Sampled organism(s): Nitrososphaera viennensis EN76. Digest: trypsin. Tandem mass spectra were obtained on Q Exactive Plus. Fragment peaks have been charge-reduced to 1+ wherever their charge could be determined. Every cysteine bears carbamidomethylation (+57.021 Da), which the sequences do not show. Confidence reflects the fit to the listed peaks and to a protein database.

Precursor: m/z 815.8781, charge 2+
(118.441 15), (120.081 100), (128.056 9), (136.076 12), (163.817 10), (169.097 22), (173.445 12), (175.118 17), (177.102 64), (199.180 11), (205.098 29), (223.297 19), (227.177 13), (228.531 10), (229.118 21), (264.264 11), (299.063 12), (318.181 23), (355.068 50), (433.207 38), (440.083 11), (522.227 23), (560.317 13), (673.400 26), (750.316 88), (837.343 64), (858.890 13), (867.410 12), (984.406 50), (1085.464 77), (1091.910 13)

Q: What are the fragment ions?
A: 522.227 -> y(4) | 750.316 -> y(6) +PM | 837.343 -> y(7) +S | 984.406 -> y(8) +F | 1085.464 -> y(9) +T | 205.098 -> b(2) +GF | 318.181 -> b(3) +I | 433.207 -> b(4) +D | 177.102 -> a(2) | 229.118 -> int. ID | 120.081 -> imm F

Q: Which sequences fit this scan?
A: GFIDLTFSPMDMEK
Probability correct: 99%
Next best: nothing close

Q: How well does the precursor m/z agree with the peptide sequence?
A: Since the calculated m/z is 815.8782, the error works out to -0.1 ppm.

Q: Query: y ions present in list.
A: y4, y6, y7, y8 and y9.